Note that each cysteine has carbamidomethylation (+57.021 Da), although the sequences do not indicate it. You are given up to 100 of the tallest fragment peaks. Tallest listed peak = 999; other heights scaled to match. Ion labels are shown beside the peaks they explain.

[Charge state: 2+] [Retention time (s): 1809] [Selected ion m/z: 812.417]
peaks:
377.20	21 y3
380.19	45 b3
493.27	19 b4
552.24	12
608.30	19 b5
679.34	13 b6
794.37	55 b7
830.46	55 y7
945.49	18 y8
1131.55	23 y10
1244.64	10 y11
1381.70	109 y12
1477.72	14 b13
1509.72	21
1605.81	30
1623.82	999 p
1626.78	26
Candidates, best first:
1. IEHLDADPEKVTEK 99%
Intensity explained: 94%; Cleavages seen: 8 of 13; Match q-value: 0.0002; Source protein: Acyl carrier protein (acpP, B8GVP4); Protein positions: 13-26; Specificity: one end was not made by the enzyme; Residues the ladder does not order: I1-E2, P8-V11, T12-E13

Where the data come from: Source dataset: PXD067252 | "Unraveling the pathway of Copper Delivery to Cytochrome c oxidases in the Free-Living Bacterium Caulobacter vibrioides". The origin of the sample is Caulobacter vibrioides NA1000. Sample details: strain: NA1000; material: whole cells. The proteins underwent trypsin digestion. Instrument = timsTOF Pro.